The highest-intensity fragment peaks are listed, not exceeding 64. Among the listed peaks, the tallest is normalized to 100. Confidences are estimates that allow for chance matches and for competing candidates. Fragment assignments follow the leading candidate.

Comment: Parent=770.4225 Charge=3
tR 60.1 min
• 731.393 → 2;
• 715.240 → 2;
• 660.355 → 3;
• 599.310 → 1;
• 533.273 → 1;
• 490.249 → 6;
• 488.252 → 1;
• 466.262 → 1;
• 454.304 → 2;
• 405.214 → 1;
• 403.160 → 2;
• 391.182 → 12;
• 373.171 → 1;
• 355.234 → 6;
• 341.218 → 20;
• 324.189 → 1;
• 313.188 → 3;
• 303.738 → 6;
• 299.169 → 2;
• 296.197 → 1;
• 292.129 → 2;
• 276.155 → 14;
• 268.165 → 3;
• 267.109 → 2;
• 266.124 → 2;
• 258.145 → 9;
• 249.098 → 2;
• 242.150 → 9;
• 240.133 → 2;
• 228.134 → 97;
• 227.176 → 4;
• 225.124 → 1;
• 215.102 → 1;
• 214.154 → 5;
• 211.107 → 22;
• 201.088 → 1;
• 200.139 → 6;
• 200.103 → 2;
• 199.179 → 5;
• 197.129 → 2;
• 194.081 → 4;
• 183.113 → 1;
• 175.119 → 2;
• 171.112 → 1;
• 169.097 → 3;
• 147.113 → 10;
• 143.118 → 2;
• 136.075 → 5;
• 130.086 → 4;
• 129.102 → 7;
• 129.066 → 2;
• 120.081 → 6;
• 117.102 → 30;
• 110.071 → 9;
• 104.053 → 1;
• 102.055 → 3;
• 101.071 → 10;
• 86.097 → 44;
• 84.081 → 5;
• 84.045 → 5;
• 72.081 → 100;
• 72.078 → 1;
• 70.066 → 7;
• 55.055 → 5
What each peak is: y1 +K = 147.113, y2 +E = 276.155, y3 +D = 391.182, y4 +V = 490.249, y6 +GI = 660.355, y7 +A = 731.393, b2 +VQ = 228.134, b3 +I = 341.218, b4 +L = 454.304, y1-H2O = 129.102, y1-NH3 = 130.086, y2-H2O = 258.145, y3-H2O = 373.171, b2-NH3 = 211.107, b3-NH3 = 324.189, a2 = 200.139, internal-AG = 129.066, internal-GI-CO = 143.118, internal-GI = 171.112, internal-IL-CO = 199.179, internal-QA = 200.103, internal-QI-CO = 214.154, internal-VD = 215.102, internal-IL = 227.176, internal-QI = 242.150, internal-HQ = 266.124, internal-AYG = 292.129, internal-LQA = 313.188, internal-QIL = 355.234, internal-AYGI = 405.214, imm(V) = 72.081, imm(E-H2O) = 84.045, imm(K-NH3) = 84.081, imm(L/I) = 86.097, imm(Q) = 101.071, imm(E) = 102.055, imm(H) = 110.071, imm(Y) = 136.075
Interpretation: VQILQAYGIHQVDLAGIVDEK - fairly high, 90%
Elemental formula: C104H169N27O32
Share of listed intensity explained: 83%
Protein: Threonine dehydrogenase or Mannitol dehydrogenase (Mdh) (FTRO_0013510, A0A3F3GZ18)
Protein positions: 179-199
Protein's organism: Fructobacillus tropaeoli
Measured neutral mass: 2308.246 Da
Specificity: one end was not made by the enzyme

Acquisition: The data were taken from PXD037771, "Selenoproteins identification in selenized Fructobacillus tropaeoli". The biological source of the sample is Fructobacillus tropaeoli. The sample: strain: CRL 2034; material: cell-free extract; medium: MRSf; time: 24 h growth; extract: size-exclusion chromatography selenium peak fraction, trypsin digest. Digested with trypsin. How were the spectra acquired? On Q Exactive HF, using HCD.